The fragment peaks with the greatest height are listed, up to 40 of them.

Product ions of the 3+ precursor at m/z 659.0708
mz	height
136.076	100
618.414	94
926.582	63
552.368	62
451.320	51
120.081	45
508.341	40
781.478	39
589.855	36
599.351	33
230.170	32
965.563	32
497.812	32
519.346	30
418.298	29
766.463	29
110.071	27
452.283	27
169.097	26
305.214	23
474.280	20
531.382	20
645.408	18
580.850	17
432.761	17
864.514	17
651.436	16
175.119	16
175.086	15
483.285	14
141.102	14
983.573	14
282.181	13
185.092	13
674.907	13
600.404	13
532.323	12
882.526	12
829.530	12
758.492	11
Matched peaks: 136.076 (immonium Y), 305.214 (tag ion), 418.298 (b1), 451.320 (y1), 519.346 (b2), 552.368 (y2), 600.404 (b3-H2O), 618.414 (b3), 651.436 (y3), 766.463 (y4), 781.478 (b4), 864.514 (b5-H2O), 882.526 (b5), 965.563 (b6-H2O), 983.573 (b6)
Top candidate: [+304.2071]-LTVYTTLIDVTK[+304.2071] (0.99)
Monoisotopic mass: 1974.1898 Da; Mass error: +0.4 ppm; Cleavages seen: 10 of 11; From protein: Acid ceramidase (ASAH1, Q13510); Taxon: Homo sapiens; Residues the ladder does not order: none
Probably co-isolated: [+304.2071]-K[+304.2071]QEPSLGC[+57.0215]SIPAILFLPR, charge 4, m/z 659.39; its peaks: 175.119 (y1), 532.323 (y4), 645.408 (y5), 758.492 (y6), 829.530 (y7), 926.582 (y8)

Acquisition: Organism: Homo sapiens. Cleavage enzyme: trypsin. Fragmentation: HCD; instrument: Orbitrap Exploris 480.